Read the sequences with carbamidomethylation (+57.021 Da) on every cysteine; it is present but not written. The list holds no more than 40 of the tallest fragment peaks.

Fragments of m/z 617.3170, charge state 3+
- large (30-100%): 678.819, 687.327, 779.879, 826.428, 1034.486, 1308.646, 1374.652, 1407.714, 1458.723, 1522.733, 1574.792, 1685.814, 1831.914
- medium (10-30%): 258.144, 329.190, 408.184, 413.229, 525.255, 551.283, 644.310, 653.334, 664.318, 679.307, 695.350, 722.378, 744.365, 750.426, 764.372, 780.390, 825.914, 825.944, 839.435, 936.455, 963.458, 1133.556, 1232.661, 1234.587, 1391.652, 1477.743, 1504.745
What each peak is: 750.43 (y7), 1308.65 (y12), 1407.71 (y13), 1522.73 (y14), 825.91 (y15²⁺), 1391.65 (b13), 1504.75 (b14), 258.14 (y2-NH3), 695.35 (y13-H2O²⁺), 525.26 (b5-NH3), 644.31 (b12-NH3²⁺), 1374.65 (b13-NH3), 687.33 (b13-H2O²⁺), 744.37 (b14-NH3²⁺), 779.88 (b15-NH3²⁺), 1685.81 (b16-H2O)
Peptide: QAKDVAESDRGFSLAQK
How sure: 0.90
Chemical formula: C78H128N24O28
Monoisotopic mass: 1848.9330 Da
Precursor error: -2.1 ppm
Explained intensity: 49%
Bond coverage: 7 of 16
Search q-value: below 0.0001
From protein: Aconitate hydratase B (acnB, P36683)
Protein positions: 371-387
Species: Escherichia coli
Precursor neutral mass: 1848.929 Da
Order not fixed by the main ion series: Q1-A2, A6-R10, G11-S13, A15-K17

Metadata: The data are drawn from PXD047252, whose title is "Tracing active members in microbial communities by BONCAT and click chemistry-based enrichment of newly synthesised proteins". Species listed for the study: Saccharomyces cerevisiae and Escherichia coli str. K-12 substr. W3110. Experimental condition: extract: newly synthesised protein eluate (amino acid-blocked streptavidin beads). The proteins had been digested by trypsin. Instrument = Bruker Daltonics timsTOF series.